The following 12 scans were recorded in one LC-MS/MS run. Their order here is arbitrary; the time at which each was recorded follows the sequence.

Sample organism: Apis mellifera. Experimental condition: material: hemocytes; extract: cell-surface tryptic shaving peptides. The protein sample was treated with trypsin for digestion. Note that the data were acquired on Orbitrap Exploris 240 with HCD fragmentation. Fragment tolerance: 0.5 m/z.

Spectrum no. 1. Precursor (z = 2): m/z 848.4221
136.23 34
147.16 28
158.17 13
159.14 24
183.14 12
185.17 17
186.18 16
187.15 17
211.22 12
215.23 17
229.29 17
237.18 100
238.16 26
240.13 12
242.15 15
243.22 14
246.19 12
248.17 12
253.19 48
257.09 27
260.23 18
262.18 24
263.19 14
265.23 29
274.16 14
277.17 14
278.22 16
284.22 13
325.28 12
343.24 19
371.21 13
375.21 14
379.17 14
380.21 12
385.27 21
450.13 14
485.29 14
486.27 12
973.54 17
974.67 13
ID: TYNASWTLQQQLDK
Certainty: 0.99
Also possible: none in contention
Fragment matches: 237.18 (a2), 136.23 (Y immonium), 265.23 (b2), 147.16 (y1), 262.18 (y2), 159.14 (W immonium), 973.54 (y8), 450.13 (b4), 485.29 (y4-H2O), 379.17 (b3), 375.21 (y3), 974.67 (y8 13C)
RT: 30.9 min

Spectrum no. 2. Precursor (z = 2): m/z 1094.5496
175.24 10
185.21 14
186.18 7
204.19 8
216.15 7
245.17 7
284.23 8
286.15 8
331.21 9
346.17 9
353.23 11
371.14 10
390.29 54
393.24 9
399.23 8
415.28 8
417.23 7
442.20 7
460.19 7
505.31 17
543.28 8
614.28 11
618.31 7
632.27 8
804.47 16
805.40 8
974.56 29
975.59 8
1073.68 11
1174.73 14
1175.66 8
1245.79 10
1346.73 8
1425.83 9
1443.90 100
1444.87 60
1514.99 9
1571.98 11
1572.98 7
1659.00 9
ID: IATEDSGAPTATVGLWIDAGSR
Certainty: 0.99
Also possible: none in contention
Fragment matches: 1443.90 (y14), 1444.87 (y14 13C), 390.29 (y4), 974.56 (y9), 505.31 (y5), 804.47 (y7), 185.21 (b2), 1174.73 (y11), 1073.68 (y10), 1571.98 (y16), 175.24 (y1), 1245.79 (y12), 1514.99 (y15), 1659.00 (y17), 1425.83 (y14-H2O), 805.40 (y7 13C), 975.59 (y9 13C), 286.15 (b3), 1175.66 (y11 13C), 1346.73 (y13), 415.28 (b4), 618.31 (y6), 1572.98 (y16 13C), 245.17 (y2-NH3)
RT: 43.5 min

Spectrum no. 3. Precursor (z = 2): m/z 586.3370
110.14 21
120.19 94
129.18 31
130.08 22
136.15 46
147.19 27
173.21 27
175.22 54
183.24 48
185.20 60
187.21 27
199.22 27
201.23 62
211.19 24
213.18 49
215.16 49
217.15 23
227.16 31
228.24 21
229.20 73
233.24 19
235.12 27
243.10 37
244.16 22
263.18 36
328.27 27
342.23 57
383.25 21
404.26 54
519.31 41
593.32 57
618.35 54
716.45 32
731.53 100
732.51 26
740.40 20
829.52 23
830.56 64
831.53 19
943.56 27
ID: IDIVLVDTAGR
Certainty: 0.99
Also possible: none in contention
Fragment matches: 731.53 (y7), 229.20 (b2), 830.56 (y8), 201.23 (a2), 342.23 (b3), 175.22 (y1), 404.26 (y4), 618.35 (y6), 519.31 (y5), 943.56 (y9), 732.51 (y7 13C), 211.19 (b2-H2O), 831.53 (y8 13C)
RT: 33.9 min

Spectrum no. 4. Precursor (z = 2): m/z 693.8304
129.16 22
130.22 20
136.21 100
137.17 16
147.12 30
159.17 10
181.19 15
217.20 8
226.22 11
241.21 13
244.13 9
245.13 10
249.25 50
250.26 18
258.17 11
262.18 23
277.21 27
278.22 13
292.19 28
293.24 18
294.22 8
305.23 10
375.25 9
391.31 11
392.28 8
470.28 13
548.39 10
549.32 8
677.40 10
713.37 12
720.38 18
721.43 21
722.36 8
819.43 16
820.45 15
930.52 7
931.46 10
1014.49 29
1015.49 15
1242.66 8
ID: LYYQVGDNESAK
Certainty: 0.99
Also possible: none in contention
Fragment matches: 136.21 (Y immonium), 249.25 (a2), 147.12 (y1), 277.21 (b2), 129.16 (y1-H2O), 720.38 (y7), 819.43 (y8), 548.39 (y5), 305.23 (y3), 930.52 (y9-NH3)
RT: 14.3 min

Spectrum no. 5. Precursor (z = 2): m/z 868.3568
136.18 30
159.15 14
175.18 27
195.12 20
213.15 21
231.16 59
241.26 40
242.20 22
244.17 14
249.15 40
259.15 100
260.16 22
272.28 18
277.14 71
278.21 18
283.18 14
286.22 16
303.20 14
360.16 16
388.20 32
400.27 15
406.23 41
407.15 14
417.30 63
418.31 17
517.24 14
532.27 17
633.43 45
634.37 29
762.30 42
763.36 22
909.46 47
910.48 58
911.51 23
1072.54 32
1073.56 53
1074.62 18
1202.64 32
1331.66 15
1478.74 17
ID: EEFEEYFETDNQR
Certainty: 0.99
Also possible: none in contention
Fragment matches: 259.15 (b2), 417.30 (y3), 231.16 (a2), 909.46 (y7), 633.43 (y5), 762.30 (y6), 406.23 (b3), 241.26 (b2-H2O), 1072.54 (y8), 388.20 (b3-H2O), 136.18 (Y immonium), 175.18 (y1), 763.36 (y6 13C), 418.31 (y3 13C), 532.27 (y4), 286.22 (y2-NH3), 400.27 (y3-NH3), 407.15 (b3 13C), 517.24 (b4-H2O), 303.20 (y2)
RT: 29.6 min

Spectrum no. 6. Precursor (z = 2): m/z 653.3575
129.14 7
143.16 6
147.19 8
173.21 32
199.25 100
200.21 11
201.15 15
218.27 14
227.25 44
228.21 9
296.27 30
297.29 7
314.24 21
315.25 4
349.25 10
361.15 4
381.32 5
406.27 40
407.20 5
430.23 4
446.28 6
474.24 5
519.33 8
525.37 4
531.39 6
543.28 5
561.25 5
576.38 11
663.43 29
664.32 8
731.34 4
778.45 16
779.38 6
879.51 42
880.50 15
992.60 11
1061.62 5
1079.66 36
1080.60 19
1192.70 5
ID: ILSITDSGIGMAK
Certainty: 0.99
Also possible: none in contention
Fragment matches: 199.25 (a2), 227.25 (b2), 879.51 (y9), 406.27 (y4), 1079.66 (y11), 296.27 (b3-H2O), 663.43 (y7), 314.24 (b3), 1080.60 (y11 13C), 778.45 (y8), 201.15 (y2-NH3), 880.50 (y9 13C), 218.27 (y2), 576.38 (y6), 992.60 (y10), 349.25 (y3), 519.33 (y5), 147.19 (y1), 664.32 (y7 13C), 129.14 (y1-H2O), 531.39 (y11-H2O++), 779.38 (y8 13C), 407.20 (y4 13C), 1192.70 (y12), 1061.62 (y11-H2O)
RT: 33.4 min

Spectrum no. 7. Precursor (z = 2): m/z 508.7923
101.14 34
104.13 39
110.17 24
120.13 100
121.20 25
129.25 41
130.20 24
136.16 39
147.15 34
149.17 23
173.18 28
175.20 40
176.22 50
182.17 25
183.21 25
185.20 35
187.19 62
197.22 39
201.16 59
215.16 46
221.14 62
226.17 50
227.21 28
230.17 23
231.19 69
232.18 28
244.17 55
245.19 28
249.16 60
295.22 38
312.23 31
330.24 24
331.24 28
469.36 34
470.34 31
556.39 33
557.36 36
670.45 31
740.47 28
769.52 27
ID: FTVLSPQPK
Certainty: 0.99
Also possible: none in contention
Fragment matches: 231.19 (b2-H2O), 221.14 (a2), 249.16 (b2), 244.17 (y2), 226.17 (y2-H2O), 469.36 (y4), 147.15 (y1), 556.39 (y5), 331.24 (b3-NH3), 330.24 (b3-H2O)
RT: 20.1 min

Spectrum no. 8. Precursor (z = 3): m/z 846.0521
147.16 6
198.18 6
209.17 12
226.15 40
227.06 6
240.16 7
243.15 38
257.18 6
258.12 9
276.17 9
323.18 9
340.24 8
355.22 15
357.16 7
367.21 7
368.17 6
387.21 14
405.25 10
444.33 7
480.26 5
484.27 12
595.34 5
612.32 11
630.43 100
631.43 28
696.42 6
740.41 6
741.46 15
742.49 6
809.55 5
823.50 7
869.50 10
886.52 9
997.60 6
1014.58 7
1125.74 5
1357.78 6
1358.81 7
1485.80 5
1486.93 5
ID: NQNSQGDGHIQTNQQQQPQEEK
Certainty: 0.99
Also possible: none in contention
Fragment matches: 630.43 (y5), 226.15 (b2-NH3), 243.15 (b2), 631.43 (y5 13C), 741.46 (y6-NH3), 387.21 (y3-H2O), 612.32 (b6-NH3 or y5-H2O), 405.25 (y3), 869.50 (y7-NH3), 258.12 (y2-H2O), 886.52 (y7), 276.17 (y2), 340.24 (b3-NH3), 1014.58 (y8), 444.33 (b4), 357.16 (b3), 147.16 (y1), 997.60 (y8-NH3), 1357.78 (y11), 742.49 (y6-NH3 13C), 740.41 (y6-H2O), 1485.80 (y12), 1486.93 (y12 13C)
RT: 7.7 min

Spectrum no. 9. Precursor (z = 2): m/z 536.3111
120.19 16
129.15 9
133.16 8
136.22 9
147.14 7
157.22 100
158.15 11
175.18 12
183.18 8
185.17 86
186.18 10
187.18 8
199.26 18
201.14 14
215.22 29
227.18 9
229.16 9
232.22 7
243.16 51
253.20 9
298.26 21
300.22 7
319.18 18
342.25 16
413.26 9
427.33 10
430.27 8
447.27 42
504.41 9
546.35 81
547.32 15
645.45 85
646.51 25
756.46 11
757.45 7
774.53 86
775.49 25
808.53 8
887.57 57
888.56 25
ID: ALLEVVQSGR
Certainty: 0.99
Also possible: none in contention
Fragment matches: 157.22 (a2), 185.17 (b2), 774.53 (y7), 645.45 (y6), 546.35 (y5), 887.57 (y8), 447.27 (y4), 215.22 (y2-NH3), 775.49 (y7 13C), 646.51 (y6 13C), 888.56 (y8 13C), 298.26 (b3), 319.18 (y3), 547.32 (y5 13C), 175.18 (y1), 756.46 (y7-H2O), 427.33 (b4), 430.27 (y4-NH3), 232.22 (y2)
RT: 23.4 min

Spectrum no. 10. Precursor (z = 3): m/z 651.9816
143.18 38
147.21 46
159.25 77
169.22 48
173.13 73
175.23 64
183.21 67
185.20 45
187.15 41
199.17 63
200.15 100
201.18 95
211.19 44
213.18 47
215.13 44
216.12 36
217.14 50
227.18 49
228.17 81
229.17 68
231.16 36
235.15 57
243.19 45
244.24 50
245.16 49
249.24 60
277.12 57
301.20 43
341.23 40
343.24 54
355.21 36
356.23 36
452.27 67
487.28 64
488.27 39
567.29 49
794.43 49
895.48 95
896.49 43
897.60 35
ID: NLDLFNNEVTNLDNYR
Certainty: 0.99
Also possible: none in contention
Fragment matches: 200.15 (a2), 895.48 (y7), 228.17 (b2), 452.27 (y3), 175.23 (y1), 343.24 (b3), 567.29 (y4), 794.43 (y6), 896.49 (y7 13C)
RT: 46.2 min

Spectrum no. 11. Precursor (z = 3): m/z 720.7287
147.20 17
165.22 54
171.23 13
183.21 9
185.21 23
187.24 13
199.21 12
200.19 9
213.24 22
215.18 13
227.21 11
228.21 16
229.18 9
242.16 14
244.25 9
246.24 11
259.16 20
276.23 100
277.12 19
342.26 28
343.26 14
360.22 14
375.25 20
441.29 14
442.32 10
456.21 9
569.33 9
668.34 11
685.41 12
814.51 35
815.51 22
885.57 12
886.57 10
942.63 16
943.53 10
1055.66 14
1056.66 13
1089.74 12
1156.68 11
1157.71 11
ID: FQVILDVQQFKPDEINVK
Certainty: 0.99
Also possible: none in contention
Fragment matches: 276.23 (b2), 814.51 (y7), 342.26 (y3-H2O), 259.16 (b2-NH3), 375.25 (b3), 147.20 (y1), 942.63 (y8), 228.21 (y2-H2O), 360.22 (y3), 1089.74 (y9), 246.24 (y2)
RT: 48.0 min

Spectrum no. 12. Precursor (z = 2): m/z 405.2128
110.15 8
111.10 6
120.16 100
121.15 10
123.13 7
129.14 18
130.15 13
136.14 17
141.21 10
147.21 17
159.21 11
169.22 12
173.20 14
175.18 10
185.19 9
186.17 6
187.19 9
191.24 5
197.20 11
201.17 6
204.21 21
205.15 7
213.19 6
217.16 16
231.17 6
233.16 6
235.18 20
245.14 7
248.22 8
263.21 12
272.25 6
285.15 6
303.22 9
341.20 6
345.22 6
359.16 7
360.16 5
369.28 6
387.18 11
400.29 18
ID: FDFPVGK
Certainty: 0.98
Also possible: none in contention
Fragment matches: 204.21 (y2), 235.18 (a2), 129.14 (y1-H2O), 400.29 (y4), 147.21 (y1), 263.21 (b2), 303.22 (y3), 187.19 (y2-NH3), 245.14 (b2-H2O)
RT: 25.5 min